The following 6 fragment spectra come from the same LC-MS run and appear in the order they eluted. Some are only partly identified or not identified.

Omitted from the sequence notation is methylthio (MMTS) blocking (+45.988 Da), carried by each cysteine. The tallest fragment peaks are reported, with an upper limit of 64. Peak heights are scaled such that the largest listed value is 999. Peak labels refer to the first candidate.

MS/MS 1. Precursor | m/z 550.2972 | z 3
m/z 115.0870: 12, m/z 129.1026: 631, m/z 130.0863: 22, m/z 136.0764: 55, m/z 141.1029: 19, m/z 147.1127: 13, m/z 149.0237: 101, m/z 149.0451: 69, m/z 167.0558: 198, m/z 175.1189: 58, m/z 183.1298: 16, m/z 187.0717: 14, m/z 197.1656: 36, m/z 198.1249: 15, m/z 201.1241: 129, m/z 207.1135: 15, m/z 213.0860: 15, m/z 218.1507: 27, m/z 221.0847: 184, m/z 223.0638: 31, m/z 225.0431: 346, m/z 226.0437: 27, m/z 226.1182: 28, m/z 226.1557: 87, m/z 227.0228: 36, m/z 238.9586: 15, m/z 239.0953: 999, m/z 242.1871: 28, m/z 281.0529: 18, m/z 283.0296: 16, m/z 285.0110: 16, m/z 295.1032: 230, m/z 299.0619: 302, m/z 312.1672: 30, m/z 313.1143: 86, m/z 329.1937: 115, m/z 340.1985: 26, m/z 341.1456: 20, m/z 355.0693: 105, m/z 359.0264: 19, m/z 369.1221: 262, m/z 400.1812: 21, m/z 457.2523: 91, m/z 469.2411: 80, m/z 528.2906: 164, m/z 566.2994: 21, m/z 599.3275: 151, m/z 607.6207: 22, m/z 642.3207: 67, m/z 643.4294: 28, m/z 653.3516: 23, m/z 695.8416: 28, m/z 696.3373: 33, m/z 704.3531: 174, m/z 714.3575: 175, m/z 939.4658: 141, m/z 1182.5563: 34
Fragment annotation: 175.1189: y(1); 329.1937: y(3); 457.2523: y(5); 528.2906: y(6); 599.3275: y(7); 714.3575: y(8); 939.4658: y(10); 1182.5563: y(12); 704.3531: y(14)^2; 242.1871: b(2); 312.1672: y(3)-17; 695.8416: y(14)-17^2; 226.1182: int. GAP; 340.1985: int. PKN; 341.1456: int. NEP; 469.2411: int. PKNE; 696.3373: y(14)-17^2+i
Putative IDs:
#1 KLPKNEPQN[Deamidated]AAGAPGR [very strong, 98%]
Organism: Mus musculus
Measured neutral mass: 1647.870 Da

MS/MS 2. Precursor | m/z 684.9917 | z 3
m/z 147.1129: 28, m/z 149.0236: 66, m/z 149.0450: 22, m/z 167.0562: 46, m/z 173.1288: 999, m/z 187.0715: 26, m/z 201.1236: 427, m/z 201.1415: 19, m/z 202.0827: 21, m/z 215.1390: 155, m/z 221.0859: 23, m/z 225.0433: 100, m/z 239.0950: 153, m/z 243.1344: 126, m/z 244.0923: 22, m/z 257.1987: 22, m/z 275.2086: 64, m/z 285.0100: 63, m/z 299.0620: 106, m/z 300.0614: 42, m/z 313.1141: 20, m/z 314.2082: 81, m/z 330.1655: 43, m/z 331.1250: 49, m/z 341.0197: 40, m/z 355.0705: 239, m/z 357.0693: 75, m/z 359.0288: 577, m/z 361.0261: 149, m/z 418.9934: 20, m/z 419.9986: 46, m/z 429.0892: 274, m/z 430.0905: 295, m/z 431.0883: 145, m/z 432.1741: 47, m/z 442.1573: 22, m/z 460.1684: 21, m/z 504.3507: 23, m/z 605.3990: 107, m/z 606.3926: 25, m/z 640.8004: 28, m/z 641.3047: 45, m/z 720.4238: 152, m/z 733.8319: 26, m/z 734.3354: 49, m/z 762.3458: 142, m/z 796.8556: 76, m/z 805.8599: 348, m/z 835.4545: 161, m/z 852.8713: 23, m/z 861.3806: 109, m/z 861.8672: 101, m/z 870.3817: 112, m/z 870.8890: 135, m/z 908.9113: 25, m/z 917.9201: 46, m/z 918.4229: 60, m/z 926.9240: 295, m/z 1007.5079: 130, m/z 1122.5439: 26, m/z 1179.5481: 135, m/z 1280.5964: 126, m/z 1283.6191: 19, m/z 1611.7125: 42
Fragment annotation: 147.1129: y(1); 275.2086: y(2); 504.3507: y(4); 605.3990: y(5); 720.4238: y(6); 835.4545: y(7); 1007.5079: y(9); 1179.5481: y(11); 1280.5964: y(12); 640.8004: y(12)^2; 733.8319: y(14)^2; 762.3458: y(15)^2; 805.8599: y(16)^2; 870.3817: y(17)^2; 926.9240: y(18)^2; 201.1236: b(2); 314.2082: b(3); 257.1987: y(2)-18; 796.8556: y(16)-18^2; 861.3806: y(17)-18^2; 861.8672: y(17)-17^2; 917.9201: y(18)-18^2; 173.1288: a(2); 187.0715: int. GE; 202.0827: int. SGG; 215.1390: int. LE-28; 243.1344: int. LE; 244.0923: int. GGE; 330.1655: int. LES; 331.1250: int. ESGG; 870.8890: y(17)^2+i; 918.4229: y(18)-18^2+i
Putative IDs:
#1 TVLESGGETGDGDN[Deamidated]DTTKKK [very strong, 99%]
Organism: Mus musculus
Measured neutral mass: 2051.953 Da

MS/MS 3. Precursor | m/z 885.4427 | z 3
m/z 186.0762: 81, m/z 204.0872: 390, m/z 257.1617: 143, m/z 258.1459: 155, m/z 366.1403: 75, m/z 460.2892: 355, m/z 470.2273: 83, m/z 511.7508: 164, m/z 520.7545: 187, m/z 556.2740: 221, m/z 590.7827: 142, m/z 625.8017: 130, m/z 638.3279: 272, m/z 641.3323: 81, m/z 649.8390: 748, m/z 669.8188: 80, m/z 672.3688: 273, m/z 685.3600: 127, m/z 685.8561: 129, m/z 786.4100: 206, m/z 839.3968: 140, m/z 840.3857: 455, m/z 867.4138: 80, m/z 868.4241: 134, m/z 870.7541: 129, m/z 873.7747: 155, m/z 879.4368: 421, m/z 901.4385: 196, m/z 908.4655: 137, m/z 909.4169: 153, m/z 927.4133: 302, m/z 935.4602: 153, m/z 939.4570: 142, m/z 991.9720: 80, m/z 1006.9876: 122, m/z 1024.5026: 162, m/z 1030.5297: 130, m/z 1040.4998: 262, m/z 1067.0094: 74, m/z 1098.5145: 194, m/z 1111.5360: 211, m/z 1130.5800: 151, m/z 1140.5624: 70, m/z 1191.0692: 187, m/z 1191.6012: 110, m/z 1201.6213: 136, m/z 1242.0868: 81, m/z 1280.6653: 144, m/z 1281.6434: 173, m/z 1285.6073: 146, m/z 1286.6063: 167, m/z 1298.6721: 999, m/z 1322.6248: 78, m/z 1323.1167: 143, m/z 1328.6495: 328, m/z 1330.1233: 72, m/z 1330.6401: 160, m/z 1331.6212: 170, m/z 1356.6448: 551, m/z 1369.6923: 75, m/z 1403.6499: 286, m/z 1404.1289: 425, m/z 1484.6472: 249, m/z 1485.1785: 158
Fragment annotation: 460.2892: y(4); 672.3688: y(6); 786.4100: y(7); 901.4385: y(8); 1130.5800: y(10); 1201.6213: y(11); 1298.6721: y(12); 649.8390: y(12)^2; 1369.6923: y(13); 685.3600: y(13)^2; 638.3279: b(6); 840.3857: b(8); 927.4133: b(9); 1040.4998: b(10); 520.7545: b(10)^2; 1111.5360: b(11); 556.2740: b(11)^2; 1285.6073: b(13); 1356.6448: b(14); 991.9720: b(20)^2; 257.1617: y(2)-18; 258.1459: y(2)-17; 1280.6653: y(12)-18; 1281.6434: y(12)-17; 641.3323: y(12)-17^2; 909.4169: b(9)-18; 511.7508: b(10)-18^2; 590.7827: b(12)-18^2; 669.8188: b(14)-18^2; 868.4241: b(18)-18^2; 1328.6495: a(14); 879.4368: precursor-18^3; 685.8561: y(13)^2+i; 1286.6063: b(13)+i
Putative IDs:
#1 ATPRPDSN[Deamidated]SLASSAPATKDNPDGKQK [very strong, 98%]
Organism: Mus musculus
Measured neutral mass: 2653.306 Da

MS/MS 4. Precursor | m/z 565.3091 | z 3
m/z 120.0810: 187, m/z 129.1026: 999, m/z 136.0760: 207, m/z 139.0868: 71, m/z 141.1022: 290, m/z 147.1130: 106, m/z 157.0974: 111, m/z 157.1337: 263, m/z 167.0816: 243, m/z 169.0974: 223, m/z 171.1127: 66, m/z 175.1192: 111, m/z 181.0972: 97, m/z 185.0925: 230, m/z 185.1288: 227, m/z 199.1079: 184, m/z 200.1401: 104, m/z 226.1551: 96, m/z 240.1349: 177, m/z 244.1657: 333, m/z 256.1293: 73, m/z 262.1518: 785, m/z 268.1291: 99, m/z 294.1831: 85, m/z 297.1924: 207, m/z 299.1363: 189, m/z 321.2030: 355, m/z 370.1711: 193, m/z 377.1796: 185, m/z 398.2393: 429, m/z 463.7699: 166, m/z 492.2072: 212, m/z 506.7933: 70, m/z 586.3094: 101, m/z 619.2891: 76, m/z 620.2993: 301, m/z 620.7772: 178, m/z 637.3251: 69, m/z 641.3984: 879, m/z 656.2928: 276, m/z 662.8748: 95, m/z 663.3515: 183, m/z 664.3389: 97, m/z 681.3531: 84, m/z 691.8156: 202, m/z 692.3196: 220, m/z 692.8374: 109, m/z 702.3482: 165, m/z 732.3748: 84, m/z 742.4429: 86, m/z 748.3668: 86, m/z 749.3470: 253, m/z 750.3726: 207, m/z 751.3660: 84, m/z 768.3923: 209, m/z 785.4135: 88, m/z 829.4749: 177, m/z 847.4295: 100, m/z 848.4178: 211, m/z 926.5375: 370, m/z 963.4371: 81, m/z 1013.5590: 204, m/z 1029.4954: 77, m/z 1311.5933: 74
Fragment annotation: 147.1130: y(1); 244.1657: y(2); 641.3984: y(6); 321.2030: y(6)^2; 742.4429: y(7); 829.4749: y(8); 926.5375: y(9); 463.7699: y(9)^2; 1013.5590: y(10); 662.8748: y(13)^2; 169.0974: b(2); 256.1293: b(3); 370.1711: b(4); 681.3531: b(7); 768.3923: b(8); 129.1026: y(1)-18; 226.1551: y(2)-18; 663.3515: b(7)-18; 664.3389: b(7)-17; 750.3726: b(8)-18; 751.3660: b(8)-17; 847.4295: b(9)-18; 848.4178: b(9)-17; 141.1022: a(2); 297.1924: int. PAK; 299.1363: int. PSN; 398.2393: int. TPAK
Putative IDs:
#1 APSNPTLSPSTPAKTPK [very strong, 99%]
Organism: Mus musculus
Measured neutral mass: 1692.905 Da

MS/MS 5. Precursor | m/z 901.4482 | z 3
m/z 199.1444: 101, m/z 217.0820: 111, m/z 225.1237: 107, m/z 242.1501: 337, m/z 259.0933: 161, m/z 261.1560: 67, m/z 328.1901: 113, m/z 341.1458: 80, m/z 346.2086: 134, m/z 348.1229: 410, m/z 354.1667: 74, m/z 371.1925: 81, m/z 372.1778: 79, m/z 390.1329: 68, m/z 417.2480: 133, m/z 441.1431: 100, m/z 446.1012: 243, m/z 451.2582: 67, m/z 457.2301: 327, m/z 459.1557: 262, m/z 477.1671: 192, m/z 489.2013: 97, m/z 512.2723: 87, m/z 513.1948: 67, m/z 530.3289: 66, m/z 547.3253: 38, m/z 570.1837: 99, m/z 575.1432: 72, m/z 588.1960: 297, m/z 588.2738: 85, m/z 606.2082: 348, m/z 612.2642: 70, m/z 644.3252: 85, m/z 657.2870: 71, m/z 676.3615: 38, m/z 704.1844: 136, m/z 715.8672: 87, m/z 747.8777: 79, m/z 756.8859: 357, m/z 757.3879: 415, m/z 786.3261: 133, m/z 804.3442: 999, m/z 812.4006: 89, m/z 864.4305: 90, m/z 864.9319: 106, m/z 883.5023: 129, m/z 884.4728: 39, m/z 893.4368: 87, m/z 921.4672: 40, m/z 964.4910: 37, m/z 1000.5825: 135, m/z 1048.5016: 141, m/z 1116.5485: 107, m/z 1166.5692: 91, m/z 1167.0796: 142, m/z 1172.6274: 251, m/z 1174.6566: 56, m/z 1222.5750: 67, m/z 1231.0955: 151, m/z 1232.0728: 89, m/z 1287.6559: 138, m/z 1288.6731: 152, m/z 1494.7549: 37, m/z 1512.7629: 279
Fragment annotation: 261.1560: y(3); 547.3253: y(6); 676.3615: y(7); 451.2582: y(9)^2; 1000.5825: y(10); 1172.6274: y(12); 1287.6559: y(13); 644.3252: y(13)^2; 1512.7629: y(15); 756.8859: y(15)^2; 864.4305: y(17)^2; 964.4910: y(19)^2; 1166.5692: y(23)^2; 1231.0955: y(24)^2; 242.1501: b(2); 371.1925: b(3); 883.5023: y(9)-18; 1494.7549: y(15)-18; 747.8777: y(15)-18^2; 812.4006: y(16)-17^2; 1222.5750: y(24)-17^2; 225.1237: b(2)-17; 354.1667: b(3)-17; 341.1458: int. PQN[Deamidated]; 513.1948: int. PQN[Deamidated]GD; 612.2642: int. PQN[Deamidated]GDV; 757.3879: y(15)^2+i; 864.9319: y(17)^2+i; 1167.0796: y(23)^2+i
Putative IDs:
#1 LQETSDTSLSQPQN[Deamidated]GDVPKETGKGGK [strong, 90%]
Organism: Mus musculus
Measured neutral mass: 2701.323 Da

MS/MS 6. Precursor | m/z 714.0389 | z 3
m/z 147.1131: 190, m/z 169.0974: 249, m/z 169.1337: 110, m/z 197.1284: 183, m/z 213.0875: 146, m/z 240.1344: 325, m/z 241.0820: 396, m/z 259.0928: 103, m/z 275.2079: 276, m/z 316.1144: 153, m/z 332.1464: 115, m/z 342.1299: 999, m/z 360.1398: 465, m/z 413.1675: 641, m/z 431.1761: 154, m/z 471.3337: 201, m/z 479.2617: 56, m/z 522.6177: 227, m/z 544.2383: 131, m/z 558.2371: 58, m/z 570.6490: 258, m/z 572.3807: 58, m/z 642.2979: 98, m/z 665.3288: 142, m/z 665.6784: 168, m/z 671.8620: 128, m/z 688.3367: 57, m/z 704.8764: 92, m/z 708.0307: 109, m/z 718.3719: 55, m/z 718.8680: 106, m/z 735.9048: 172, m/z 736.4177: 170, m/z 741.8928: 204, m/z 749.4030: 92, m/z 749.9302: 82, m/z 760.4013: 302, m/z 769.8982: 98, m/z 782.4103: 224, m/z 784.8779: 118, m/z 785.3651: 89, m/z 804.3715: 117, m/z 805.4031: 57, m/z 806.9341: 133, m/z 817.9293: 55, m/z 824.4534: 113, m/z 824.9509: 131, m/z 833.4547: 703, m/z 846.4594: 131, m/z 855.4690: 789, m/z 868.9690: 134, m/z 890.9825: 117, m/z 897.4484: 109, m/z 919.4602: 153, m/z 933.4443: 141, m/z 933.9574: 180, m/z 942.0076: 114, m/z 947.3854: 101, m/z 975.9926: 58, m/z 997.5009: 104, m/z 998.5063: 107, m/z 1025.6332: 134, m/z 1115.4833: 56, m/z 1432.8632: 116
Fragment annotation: none made
Putative IDs: not identified
Measured neutral mass: 2139.095 Da

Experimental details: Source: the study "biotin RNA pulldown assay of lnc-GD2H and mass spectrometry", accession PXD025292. Sample organism: Mus musculus. Experimental condition: strain: C2C12; material: myoblast cell protein extract; treatment: biotinylated lnc-GD2H RNA pulldown; extract: streptavidin RNA pulldown, excised gel band. The proteins underwent trypsin digestion. Mass spectrometer: Q Exactive.